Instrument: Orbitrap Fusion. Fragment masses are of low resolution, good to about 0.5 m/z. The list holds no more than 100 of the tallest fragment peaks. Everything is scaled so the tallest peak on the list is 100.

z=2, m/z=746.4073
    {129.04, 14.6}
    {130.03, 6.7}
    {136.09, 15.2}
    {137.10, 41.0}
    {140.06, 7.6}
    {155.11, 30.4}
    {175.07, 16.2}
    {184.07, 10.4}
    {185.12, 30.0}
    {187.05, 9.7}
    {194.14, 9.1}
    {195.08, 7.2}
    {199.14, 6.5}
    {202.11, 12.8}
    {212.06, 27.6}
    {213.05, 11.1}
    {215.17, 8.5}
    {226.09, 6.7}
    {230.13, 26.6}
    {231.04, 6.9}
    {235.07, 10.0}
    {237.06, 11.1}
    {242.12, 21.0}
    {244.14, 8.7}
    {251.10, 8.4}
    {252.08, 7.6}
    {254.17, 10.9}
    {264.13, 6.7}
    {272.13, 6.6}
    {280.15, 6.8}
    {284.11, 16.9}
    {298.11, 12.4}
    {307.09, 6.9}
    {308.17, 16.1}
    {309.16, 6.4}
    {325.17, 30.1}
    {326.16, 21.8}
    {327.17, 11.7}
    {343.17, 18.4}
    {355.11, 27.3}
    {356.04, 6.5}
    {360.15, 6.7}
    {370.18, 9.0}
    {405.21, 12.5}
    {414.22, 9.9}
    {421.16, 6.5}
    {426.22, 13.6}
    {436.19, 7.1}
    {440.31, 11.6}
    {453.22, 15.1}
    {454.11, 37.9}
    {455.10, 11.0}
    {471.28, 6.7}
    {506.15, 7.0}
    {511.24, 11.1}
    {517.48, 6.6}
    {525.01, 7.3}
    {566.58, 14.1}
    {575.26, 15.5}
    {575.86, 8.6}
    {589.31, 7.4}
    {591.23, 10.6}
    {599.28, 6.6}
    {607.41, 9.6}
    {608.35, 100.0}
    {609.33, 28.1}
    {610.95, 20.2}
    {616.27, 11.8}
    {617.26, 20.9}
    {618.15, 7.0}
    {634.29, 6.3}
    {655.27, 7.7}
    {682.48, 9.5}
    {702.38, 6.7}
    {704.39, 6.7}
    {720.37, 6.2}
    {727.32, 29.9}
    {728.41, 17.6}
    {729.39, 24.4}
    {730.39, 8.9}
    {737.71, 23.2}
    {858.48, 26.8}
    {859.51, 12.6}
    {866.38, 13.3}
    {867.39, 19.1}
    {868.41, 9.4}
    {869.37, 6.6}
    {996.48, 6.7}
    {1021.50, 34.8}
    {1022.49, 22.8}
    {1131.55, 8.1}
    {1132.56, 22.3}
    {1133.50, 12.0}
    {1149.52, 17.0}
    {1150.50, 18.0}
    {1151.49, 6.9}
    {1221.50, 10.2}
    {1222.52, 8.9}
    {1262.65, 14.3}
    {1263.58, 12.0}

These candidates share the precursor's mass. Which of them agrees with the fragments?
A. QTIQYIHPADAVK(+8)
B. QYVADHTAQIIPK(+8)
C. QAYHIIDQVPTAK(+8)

The answer is A, QTIQYIHPADAVK(+8). Count of matched b and y ions: 16 for A, 3 for B and 8 for C.

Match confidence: confident, 99%
Peak labels:
136.09: immonium Y
137.10: y_1-H2O
155.11: y_1
202.11: a_2
212.06: b_2-H2O
230.13: b_2
254.17: y_2
308.17: y_3-NH3
325.17: y_3 or b_3-H2O
343.17: b_3
440.31: y_4
453.22: b_4-H2O
454.11: b_4-NH3
455.10: b_4-NH3 iso1
471.28: b_4
511.24: y_5
575.26: y_10++ or b_10-H2O++
608.35: y_6
609.33: y_6 iso1
616.27: b_5-H2O
617.26: b_5-NH3
618.15: b_5-NH3 iso1
634.29: b_5
682.48: y_12++
729.39: b_6-H2O
858.48: y_8
859.51: y_8 iso1
866.38: b_7-H2O
867.39: b_7-NH3
868.41: b_7-NH3 iso1
1021.50: y_9
1022.49: y_9 iso1
1131.55: y_10-H2O
1132.56: y_10-NH3
1133.50: y_10-NH3 iso1
1149.52: y_10 or b_10-H2O
1150.50: b_10-NH3
1151.49: b_10-NH3 iso1
1221.50: b_11-NH3
1222.52: b_11-NH3 iso1
1262.65: y_11
1263.58: y_11 iso1